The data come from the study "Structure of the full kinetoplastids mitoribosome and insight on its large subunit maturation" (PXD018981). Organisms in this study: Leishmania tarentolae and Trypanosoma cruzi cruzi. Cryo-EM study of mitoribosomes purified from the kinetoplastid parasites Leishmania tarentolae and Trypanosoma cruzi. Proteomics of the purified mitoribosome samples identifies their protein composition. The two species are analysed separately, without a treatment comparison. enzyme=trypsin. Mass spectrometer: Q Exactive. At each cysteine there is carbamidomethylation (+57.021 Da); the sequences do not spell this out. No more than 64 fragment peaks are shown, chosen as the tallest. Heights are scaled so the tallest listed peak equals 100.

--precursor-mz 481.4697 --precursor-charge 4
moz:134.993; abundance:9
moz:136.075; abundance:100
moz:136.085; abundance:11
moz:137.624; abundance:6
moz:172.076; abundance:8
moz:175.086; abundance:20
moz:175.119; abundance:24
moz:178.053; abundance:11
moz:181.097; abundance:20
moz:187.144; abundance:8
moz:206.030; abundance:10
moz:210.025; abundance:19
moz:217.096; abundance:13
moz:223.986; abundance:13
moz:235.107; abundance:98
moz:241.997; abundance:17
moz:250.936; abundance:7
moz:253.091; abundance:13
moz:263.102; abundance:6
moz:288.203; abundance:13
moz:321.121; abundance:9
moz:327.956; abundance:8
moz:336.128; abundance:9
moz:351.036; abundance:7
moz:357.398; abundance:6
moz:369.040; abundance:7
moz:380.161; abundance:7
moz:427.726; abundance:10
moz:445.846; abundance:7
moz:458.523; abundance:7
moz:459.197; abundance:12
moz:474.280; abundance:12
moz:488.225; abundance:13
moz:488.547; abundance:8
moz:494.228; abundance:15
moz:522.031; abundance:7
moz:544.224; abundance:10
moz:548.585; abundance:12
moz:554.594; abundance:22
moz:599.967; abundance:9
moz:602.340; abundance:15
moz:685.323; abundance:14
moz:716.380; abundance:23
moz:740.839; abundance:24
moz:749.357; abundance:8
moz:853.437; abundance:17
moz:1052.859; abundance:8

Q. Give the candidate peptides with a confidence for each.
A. DFYQDHTYHNQWIR
ID confidence: 0.99

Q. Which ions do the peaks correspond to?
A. imm(Y) at 136.075 | a2 at 235.107 | y1 at 175.119 | y11-NH3++ at 740.839 | y5 at 716.380 | y6 at 853.437 | y4 at 602.340 | y10++ at 685.323 | DH internal at 253.091 | y2 at 288.203 | y3 at 474.280 | y11++ at 749.357 | b2 at 263.102

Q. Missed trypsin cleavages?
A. It has none.

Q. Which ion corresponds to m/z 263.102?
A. That peak, m/z 263.102, is b2: the first 2 residues (DF), charge 1+.

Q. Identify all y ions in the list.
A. y1, y2, y3, y4, y5, y6, y10 and y11.

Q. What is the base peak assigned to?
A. The ion observed at m/z 136.075 is imm(Y). It represents the immonium ion of tyrosine.